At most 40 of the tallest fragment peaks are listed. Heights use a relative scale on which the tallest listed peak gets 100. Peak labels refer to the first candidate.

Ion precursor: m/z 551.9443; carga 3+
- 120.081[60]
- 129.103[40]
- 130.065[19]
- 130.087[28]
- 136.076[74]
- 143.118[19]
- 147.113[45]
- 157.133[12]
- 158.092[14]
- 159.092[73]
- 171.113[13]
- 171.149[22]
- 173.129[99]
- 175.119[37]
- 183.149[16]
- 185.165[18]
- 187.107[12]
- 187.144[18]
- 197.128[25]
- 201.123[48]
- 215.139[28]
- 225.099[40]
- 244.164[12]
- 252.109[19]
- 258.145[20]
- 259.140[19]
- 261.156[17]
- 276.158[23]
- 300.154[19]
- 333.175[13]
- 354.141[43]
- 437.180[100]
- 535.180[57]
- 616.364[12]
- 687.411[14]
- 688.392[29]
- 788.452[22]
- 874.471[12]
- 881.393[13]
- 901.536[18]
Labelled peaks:
mz,ion
159.092,imm W
147.113,y1
354.141,b3
225.099,b2
129.103,y1-H2O
688.392,y6
130.087,y1-NH3
276.158,y2
258.145,y2-H2O
300.154,int. GEI
874.471,y7
Peptide candidates:
1. SHEPLTDWGEIIEK (probable, 90%)
Mods: none | Formula: C74H112N18O25 | Precursor mass error: +3.9 ppm | Intensity explained: 31% | Bonds covered: 6 of 13 | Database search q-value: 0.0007 | Protein's organism: Caenorhabditis elegans | Order taken from the database: S1-H2, P4-D7, G9-I12

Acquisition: The study's record names Caenorhabditis elegans and Homo sapiens. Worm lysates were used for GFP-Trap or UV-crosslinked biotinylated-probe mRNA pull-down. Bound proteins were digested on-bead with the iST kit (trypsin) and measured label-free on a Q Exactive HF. Digestion was done with trypsin. Instrument: Q Exactive HF, HCD.